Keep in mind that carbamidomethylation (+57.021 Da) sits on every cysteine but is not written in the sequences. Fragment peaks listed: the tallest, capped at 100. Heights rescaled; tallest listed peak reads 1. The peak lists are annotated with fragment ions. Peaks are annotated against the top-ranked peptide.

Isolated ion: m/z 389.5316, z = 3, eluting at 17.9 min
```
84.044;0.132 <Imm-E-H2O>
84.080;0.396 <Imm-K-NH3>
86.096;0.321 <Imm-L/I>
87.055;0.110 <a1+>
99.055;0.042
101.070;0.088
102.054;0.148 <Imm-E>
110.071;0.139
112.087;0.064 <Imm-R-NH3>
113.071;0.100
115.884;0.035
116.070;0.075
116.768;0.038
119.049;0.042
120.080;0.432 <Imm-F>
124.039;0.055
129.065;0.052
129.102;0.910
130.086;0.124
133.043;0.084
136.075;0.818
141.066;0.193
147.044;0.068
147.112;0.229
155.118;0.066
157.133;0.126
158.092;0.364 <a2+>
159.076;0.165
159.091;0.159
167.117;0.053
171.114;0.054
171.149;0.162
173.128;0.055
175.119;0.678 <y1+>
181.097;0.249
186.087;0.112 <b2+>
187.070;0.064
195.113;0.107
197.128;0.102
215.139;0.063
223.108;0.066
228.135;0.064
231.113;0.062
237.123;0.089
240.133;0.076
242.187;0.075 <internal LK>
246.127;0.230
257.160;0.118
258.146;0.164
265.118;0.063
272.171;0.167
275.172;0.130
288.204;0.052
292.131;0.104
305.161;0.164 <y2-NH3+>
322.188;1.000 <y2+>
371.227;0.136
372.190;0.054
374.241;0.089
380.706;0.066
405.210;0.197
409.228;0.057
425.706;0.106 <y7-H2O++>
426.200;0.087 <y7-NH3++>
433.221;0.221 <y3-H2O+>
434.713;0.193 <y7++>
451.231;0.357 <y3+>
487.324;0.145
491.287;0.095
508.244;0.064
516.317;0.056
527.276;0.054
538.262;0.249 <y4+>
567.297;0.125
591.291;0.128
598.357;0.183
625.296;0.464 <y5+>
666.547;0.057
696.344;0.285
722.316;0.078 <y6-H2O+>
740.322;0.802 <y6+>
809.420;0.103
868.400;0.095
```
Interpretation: NALKDSSEFR
Confidence in the match: high
Mods: none | Molecular formula: C49H79N15O18 | Calculated mass: 1165.5728 Da | Precursor mass error: +0.2 ppm | Cleavages seen: 8 of 9 | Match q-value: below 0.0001 | Taxon: Toxoplasma gondii | Observed mass: 1165.573 Da

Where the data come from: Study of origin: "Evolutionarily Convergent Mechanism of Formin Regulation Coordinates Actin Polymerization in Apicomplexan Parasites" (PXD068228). The sample comes from Toxoplasma gondii ME49. Recorded for this sample: strain: ME49; extract: in-gel tryptic digest. Proteolysis was carried out with trypsin. The measurements were made on Orbitrap Eclipse.